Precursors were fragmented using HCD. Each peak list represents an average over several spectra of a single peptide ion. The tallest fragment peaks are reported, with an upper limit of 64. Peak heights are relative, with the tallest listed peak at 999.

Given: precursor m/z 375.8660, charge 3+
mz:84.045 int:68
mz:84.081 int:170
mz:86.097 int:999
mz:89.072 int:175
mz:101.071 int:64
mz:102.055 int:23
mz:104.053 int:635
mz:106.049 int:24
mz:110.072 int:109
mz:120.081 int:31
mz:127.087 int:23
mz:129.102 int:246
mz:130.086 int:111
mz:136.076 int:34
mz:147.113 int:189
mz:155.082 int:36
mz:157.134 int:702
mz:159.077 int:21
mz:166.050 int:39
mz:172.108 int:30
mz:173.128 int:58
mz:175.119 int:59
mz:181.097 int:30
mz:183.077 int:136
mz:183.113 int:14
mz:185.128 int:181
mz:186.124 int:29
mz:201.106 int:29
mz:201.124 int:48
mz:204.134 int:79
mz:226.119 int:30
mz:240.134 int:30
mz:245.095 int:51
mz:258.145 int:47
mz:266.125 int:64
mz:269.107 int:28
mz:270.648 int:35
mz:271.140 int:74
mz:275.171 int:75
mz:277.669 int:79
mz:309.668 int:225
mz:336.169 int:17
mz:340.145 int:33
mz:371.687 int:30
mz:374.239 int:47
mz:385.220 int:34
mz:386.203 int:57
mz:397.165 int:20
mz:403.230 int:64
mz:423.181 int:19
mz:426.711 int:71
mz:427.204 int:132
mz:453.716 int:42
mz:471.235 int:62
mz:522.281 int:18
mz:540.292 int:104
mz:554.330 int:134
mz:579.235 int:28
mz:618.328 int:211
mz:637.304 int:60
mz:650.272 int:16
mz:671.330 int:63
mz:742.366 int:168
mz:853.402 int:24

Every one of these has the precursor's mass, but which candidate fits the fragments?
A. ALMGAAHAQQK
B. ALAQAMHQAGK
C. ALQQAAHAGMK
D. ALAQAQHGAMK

Choice B, ALAQAMHQAGK. Ion types: b and y; matched: 5 for A, 12 for B, 3 for C and 7 for D.

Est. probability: 0.99
Annotated peaks: immonium Q-17 = 84.045, immonium K-17 = 84.081, immonium L/I = 86.097, immonium Q = 101.071, immonium M = 104.053, immonium H = 110.072, y1-18 = 129.102, y1-17 = 130.086, y1 = 147.113, a2 = 157.134, b2 = 185.128, y2-18 = 186.124, y2 = 204.134, y3-17 = 258.145, int HQ = 266.125, int MH = 269.107, y5(2+) = 270.648, int AQA = 271.140, y3 = 275.171, y6(2+) = 336.169, int AMH = 340.145, y7(2+) = 371.687, y4-18 = 385.220, y4-17 = 386.203, int MHQ = 397.165, y4 = 403.230, y8-17(2+) = 427.204, y9(2+) = 471.235, y5 = 540.292, y6 = 671.330, y7 = 742.366, y8-17 = 853.402